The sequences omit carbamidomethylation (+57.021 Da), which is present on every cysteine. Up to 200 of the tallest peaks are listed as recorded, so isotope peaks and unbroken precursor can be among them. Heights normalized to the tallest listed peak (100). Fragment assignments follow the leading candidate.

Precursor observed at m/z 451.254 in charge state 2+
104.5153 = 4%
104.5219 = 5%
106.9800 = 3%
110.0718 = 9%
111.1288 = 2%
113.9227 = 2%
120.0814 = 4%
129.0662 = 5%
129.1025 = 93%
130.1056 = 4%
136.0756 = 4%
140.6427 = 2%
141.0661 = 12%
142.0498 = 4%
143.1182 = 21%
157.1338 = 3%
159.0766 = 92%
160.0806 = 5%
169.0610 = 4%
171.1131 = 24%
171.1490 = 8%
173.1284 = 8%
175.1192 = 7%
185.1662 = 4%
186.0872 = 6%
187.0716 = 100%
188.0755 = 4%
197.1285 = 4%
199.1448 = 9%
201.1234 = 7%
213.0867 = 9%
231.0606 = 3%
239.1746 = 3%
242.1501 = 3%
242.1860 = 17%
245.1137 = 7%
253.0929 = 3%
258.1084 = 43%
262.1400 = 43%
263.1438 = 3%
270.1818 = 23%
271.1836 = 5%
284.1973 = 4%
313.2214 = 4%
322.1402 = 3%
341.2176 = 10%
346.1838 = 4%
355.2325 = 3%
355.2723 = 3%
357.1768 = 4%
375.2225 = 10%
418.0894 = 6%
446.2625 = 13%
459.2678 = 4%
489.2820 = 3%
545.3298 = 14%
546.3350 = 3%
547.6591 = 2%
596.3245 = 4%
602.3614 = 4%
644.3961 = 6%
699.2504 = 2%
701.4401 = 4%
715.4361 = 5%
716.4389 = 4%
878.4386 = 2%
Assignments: y2 262.14, y3 375.22, y4 446.26, y5 545.33, y6 644.40, y7 715.44, b2 187.07, b3 258.11, b4 357.18, y2-NH3 245.11, b2-H2O 169.06, a2 159.08, internal AV-CO 143.12, internal AV 171.11, internal VV-CO 171.15, internal VV 199.14, internal AAV 242.15, internal LK 242.19, internal AVV 270.18, internal VAL 284.20, internal ALK 313.22, internal AAVV 341.22, a2 isotope 160.08, b2 isotope 188.08, y2 isotope 263.14, internal AVV isotope 271.18, y5 isotope 546.34, y7 isotope 716.44
Candidate peptides: {"DAAVVALKD": "very strong"}
Molecular formula: C39H68N10O14 | Intensity explained: 66% | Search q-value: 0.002 | Source protein: Tripartite tricarboxylate transporter family receptor (L490_3873, A0ABR4RAC9) | Protein's organism: Bordetella bronchiseptica

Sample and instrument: The sample was obtained from Bordetella bronchiseptica. Sample conditions: material: cells; medium: Stainer-Scholte medium. Proteins were subjected to digestion with trypsin. Which instrument? Q Exactive.